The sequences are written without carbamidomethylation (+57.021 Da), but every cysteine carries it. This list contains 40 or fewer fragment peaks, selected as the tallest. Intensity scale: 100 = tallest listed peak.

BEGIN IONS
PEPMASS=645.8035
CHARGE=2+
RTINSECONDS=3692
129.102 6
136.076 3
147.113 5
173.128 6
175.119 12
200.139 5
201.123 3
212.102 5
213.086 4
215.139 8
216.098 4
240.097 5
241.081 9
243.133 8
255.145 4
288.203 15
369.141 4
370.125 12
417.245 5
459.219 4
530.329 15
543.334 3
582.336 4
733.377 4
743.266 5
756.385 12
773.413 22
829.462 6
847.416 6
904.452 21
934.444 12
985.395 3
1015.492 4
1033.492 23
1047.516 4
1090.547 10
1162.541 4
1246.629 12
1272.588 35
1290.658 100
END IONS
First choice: QEEMQDLEIR [0.99]
Modifications: none; Chemical formula: C52H87N15O21S; Calculated monoisotopic mass: 1289.5922 Da; Mass error: +0.2 ppm; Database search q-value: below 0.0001; Protein match: ODAD1 central coiled coil region domain-containing protein (g.30905, A0A1B6F7H8); Location: 243-252; Neutral mass: 1289.592 Da
Annotated peaks: 175.119: y(1), 240.097: b(2)-H2O, 241.081: b(2)-NH3, 288.203: y(2), 369.141: b(3)-H2O, 370.125: b(3)-NH3, 417.245: y(3), 530.329: y(4), 743.266: b(6)-H2O, 756.385: y(6)-NH3, 773.413: y(6), 904.452: y(7), 985.395: b(8)-H2O, 1015.492: y(8)-H2O, 1033.492: y(8), 1162.541: y(9)

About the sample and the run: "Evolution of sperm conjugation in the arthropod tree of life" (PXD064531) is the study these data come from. Experimental condition: organism: Cuerna striata; material: spermatostyles (pooled from several males); extract: SDS-PAGE gel slice, in-gel tryptic digest; fraction: gel slice 2. Cleavage enzyme: trypsin. Acquisition instrument: Orbitrap Fusion Lumos.